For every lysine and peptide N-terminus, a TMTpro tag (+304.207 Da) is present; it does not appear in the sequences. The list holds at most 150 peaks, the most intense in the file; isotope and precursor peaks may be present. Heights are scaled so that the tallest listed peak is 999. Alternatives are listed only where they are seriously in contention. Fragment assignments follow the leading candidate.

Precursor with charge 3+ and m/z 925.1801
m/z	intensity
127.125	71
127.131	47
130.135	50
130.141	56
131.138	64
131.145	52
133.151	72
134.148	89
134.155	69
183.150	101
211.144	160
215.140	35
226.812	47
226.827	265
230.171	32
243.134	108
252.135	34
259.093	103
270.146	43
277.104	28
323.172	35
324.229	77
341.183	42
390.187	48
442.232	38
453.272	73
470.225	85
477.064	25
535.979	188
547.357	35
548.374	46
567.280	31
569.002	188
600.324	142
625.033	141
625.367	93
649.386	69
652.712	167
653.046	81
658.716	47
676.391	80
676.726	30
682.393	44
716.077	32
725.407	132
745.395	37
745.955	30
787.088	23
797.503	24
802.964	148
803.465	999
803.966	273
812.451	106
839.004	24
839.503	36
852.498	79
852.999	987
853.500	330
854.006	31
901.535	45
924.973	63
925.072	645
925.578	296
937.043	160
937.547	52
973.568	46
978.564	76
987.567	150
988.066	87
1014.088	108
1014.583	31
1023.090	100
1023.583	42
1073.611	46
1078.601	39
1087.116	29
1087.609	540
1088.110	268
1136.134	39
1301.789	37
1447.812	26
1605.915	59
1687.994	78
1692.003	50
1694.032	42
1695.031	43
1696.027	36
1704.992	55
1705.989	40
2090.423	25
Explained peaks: b10^2 803.465 | b11^2 852.999 | b16^2 1087.609 | b11^2 13C 853.500 | b10^2 13C 803.966 | b16^2 13C 1088.110 | internal-PI 211.144 | b13^2 937.043 | b14^2 987.567 | y5 600.324 | b15-H2O^2 1014.088 | internal-IE 243.134 | y2-H2O 259.093 | internal-PI-CO 183.150 | b15^2 1023.090 | tag reporter 134.148 | b14^2 13C 988.066 | internal-PATAE 470.225 | internal-PII 324.229 | b14-H2O^2 978.564 | internal-EPII 453.272 | tag reporter 133.151 | tag reporter 127.125 | tag reporter 134.155 | tag reporter 131.138 | b10 1605.915 | tag reporter 130.141 | b11 1704.992 | tag reporter 131.145 | b13^2 13C 937.547 | tag reporter 130.135 | y3 390.187 | tag reporter 127.131 | b12^2 901.535 | internal-PAT 270.146 | internal-PATA 341.183 | b15^2 13C 1023.583 | b11 13C 1705.989 | b16-H2O^2 1078.601 | b17^2 1136.134 | internal-IE-CO 215.140 | b4^2 547.357 | internal-PAT-H2O 252.135 | b15-H2O^2 13C 1014.583 | b11^2 13C2 854.006 | internal-PATAEP 567.280 | b9^2 745.955 | y2 277.104
Candidates:
1. RKAEAPSAADVPATAEPIIEE (prob. 99%)
Modifications: only the fixed ones | Chemical formula: C109[13C]14H203N27[15N]4O40 | Calculated mass: 2772.5155 Da | Intensity explained: 63% | Bonds covered: 12 of 20

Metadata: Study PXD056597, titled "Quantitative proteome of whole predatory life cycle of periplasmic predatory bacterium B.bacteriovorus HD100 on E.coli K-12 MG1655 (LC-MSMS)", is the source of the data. Organism(s): Bdellovibrio bacteriovorus HD100. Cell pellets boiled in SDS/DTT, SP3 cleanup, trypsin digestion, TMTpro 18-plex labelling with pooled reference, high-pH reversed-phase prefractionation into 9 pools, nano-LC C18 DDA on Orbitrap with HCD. The digest was prepared with trypsin. Measurements were performed with Orbitrap Fusion Lumos as the instrument.